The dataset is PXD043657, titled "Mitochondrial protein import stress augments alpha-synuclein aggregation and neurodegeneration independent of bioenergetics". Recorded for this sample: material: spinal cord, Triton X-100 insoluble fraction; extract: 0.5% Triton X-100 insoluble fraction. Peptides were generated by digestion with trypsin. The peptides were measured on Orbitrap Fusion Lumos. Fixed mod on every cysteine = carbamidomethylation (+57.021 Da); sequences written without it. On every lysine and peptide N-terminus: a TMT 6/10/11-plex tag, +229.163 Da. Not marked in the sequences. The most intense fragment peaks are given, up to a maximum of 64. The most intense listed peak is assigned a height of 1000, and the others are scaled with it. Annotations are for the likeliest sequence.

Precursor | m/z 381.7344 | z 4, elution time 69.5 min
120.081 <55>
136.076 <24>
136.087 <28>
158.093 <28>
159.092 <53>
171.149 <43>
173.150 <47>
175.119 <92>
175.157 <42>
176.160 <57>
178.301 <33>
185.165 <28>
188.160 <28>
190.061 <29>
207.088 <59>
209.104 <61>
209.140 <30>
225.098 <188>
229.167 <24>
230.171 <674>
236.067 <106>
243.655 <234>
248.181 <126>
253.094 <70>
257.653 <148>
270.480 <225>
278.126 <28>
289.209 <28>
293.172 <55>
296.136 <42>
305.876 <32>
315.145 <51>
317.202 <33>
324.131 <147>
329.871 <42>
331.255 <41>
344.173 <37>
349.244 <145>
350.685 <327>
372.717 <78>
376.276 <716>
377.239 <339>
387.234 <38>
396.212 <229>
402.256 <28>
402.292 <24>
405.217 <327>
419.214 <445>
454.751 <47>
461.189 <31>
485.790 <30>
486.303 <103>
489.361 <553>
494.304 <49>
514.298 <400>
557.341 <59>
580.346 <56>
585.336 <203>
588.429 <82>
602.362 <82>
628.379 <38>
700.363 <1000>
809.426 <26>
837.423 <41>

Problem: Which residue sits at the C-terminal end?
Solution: K (lysine).

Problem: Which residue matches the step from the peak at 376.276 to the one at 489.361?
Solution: The gap amounts to 113.085; the matching residue is leucine or isoleucine (L/I) at residue mass 113.084.

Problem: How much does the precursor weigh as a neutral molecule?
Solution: Result 1522.908 Da; calc: (m/z − 1.00728) × 4.

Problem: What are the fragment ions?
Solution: 376.276 (y1 +K), 489.361 (y2 +L), 588.429 (y3 +V), 377.239 (b1 +F), 514.298 (b2 +H), 257.653 (b2²⁺), 585.336 (b3 +A), 293.172 (b3²⁺), 700.363 (b4 +D), 350.685 (b4²⁺), 837.423 (b5 +H), 419.214 (b5²⁺), 349.244 (a1), 486.303 (a2), 557.341 (a3), 809.426 (a5), 209.104 (internal HA), 225.098 (internal DH-CO), 253.094 (internal DH), 324.131 (internal HAD), 461.189 (internal HADH), 120.081 (imm(F)), 230.171 (intact tag)

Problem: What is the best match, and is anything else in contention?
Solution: FHADHVVLK, probability 0.99

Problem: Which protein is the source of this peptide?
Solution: Alpha-catulin (Ctnnal1, O88327), residues 410 to 418.

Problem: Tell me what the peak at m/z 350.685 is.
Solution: mz=350.685; ion=b4²⁺; description=the first 4 residues (FHAD), charge 2+